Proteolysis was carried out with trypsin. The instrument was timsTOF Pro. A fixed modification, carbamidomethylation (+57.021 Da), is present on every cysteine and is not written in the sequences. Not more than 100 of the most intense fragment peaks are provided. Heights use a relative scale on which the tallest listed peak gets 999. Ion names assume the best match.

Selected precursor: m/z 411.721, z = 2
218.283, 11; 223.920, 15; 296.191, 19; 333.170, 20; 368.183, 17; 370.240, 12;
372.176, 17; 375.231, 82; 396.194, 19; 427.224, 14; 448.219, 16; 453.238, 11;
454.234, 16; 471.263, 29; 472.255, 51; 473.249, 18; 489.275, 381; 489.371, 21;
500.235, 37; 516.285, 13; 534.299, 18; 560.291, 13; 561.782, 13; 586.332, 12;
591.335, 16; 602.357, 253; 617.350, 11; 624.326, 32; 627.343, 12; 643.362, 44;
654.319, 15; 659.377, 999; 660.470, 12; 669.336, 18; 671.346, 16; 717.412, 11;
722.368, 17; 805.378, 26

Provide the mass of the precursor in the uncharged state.
821.427 Da, the result of (m/z minus 1.00728) times 2.

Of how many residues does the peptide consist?
The peptide is 7 residues long.

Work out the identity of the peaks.
| m/z | ion |
|---|---|
| 375.231 | y3 |
| 489.275 | y4 |
| 602.357 | y5 |
| 659.377 | y6 |
| 448.219 | b4 |
| 471.263 | y4-18 |
| 472.255 | y4-17 |

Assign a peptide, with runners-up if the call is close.
1) YGLNISR: confident